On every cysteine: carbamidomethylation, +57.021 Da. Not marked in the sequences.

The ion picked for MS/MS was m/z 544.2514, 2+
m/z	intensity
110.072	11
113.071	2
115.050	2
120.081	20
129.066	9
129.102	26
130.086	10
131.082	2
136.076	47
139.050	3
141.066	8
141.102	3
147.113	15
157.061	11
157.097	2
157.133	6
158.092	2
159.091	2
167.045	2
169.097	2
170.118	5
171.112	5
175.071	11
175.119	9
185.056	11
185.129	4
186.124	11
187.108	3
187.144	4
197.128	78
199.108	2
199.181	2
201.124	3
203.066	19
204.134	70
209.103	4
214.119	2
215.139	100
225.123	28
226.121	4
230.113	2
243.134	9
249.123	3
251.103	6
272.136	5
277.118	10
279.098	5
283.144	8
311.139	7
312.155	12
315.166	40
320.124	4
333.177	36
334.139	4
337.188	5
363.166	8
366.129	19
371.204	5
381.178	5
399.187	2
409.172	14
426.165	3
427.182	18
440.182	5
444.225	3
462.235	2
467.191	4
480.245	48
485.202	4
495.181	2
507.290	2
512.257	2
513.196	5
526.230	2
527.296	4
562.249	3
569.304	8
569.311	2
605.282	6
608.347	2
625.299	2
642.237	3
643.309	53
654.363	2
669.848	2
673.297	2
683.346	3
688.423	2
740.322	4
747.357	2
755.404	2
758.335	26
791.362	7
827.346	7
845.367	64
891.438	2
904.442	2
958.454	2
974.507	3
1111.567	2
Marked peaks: immonium F = 120.081, y1-H2O = 129.102, y1-NH3 = 130.086, immonium Y = 136.076, y1 = 147.113, int. SD-CO = 175.071, int. SD-H2O = 185.056, y2-H2O = 186.124, y2-NH3 = 187.108, int. LS = 201.124, int. SD = 203.066, y2 = 204.134, a2 = 215.139, b2-H2O = 225.123, b2 = 243.134, int. FE-CO = 249.123, int. DY-CO = 251.103, int. FE = 277.118, int. DY = 279.098, int. YF-CO = 283.144, int. YF = 311.139, b3-H2O = 312.155, y3-H2O = 315.166, y3 = 333.177, int. FEG = 334.139, int. SDY = 366.129, int. DYF = 426.165, b4-H2O = 427.182, int. YFE = 440.182, y4-H2O = 462.235, y4 = 480.245, int. SDYF = 513.196, y5-H2O = 625.299, y5 = 643.309, y6-H2O = 740.322, y6 = 758.335, y7 = 845.367, y8 = 958.454
Call: ELSDYFEGK
Estimated confidence: 99%
Could also be: none
Modifications: none
Formula: C49H70N10O18
Matched intensity: 71%
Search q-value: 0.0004
Order not fixed by the main ion series: none

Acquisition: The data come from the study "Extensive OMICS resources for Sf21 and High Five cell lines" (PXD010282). Species in the dataset: Spodoptera frugiperda and Trichoplusia ni. Conditions of this sample: strain: Sf21; material: cells; extract: tryptic peptides, high pH reversed-phase prefractionated; method: MaxQuant Andromeda peak list, HCD FTMS. The enzyme used for digestion was trypsin. Peaks come from MaxQuant's processed lists, in which most multiply charged fragments are given as 1+.